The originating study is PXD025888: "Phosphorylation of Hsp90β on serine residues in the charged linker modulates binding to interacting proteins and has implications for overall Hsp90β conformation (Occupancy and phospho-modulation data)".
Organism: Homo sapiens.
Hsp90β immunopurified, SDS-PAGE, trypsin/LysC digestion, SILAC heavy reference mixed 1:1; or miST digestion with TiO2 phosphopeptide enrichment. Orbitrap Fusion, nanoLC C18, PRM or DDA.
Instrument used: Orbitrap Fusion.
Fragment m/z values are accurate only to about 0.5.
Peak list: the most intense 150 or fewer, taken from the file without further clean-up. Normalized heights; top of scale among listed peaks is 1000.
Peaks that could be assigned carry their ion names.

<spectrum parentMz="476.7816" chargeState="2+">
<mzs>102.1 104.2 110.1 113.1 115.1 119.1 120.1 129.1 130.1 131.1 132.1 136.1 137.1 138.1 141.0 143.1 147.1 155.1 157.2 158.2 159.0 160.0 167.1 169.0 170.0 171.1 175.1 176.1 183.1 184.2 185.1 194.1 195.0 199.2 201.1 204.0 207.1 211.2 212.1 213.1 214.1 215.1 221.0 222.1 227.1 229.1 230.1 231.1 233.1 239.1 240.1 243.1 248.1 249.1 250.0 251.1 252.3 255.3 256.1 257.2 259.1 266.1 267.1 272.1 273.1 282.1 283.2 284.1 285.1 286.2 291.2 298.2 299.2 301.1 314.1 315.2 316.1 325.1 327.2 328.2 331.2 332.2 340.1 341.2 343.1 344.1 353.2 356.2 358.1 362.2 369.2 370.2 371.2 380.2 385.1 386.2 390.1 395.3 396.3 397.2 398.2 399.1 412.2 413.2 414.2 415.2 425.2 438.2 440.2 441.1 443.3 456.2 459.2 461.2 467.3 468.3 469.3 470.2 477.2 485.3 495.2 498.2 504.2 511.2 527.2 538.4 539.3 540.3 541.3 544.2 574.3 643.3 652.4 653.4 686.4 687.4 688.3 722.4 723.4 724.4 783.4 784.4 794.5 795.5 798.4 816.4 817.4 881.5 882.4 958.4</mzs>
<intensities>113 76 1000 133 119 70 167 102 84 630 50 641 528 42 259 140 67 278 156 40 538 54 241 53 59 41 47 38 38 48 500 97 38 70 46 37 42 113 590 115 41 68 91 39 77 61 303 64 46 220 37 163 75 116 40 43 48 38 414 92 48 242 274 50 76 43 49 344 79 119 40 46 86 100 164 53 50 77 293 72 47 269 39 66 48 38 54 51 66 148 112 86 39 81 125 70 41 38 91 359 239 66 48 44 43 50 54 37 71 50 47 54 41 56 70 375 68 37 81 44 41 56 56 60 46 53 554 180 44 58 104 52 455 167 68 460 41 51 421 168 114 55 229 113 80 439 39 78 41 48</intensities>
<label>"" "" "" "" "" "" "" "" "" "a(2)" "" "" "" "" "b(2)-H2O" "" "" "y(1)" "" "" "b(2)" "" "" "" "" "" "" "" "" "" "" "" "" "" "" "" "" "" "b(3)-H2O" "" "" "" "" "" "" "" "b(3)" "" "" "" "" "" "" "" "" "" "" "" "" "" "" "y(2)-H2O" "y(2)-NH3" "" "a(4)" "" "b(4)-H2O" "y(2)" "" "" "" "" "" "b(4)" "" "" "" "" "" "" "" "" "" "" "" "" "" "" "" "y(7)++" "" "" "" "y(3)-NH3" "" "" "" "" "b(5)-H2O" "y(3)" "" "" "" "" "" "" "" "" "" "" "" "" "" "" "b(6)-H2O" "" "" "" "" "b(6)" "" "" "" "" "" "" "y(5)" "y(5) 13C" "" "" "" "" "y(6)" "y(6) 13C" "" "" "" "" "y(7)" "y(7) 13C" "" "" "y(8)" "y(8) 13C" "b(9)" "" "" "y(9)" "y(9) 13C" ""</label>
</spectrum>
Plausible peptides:
* ASAALAALEK(+8.01): 0.99
Modifications: a heavy SILAC label on K10
Chemical formula: C35[13C]6H73N9[15N]2O14
Matched intensity: 35%
Bond coverage: 9 of 9
Source protein: Spermatid perinuclear RNA-binding protein (STRBP, Q96SI9)
Location: 564-573
Protein's organism: Homo sapiens
Precursor neutral mass: 951.549 Da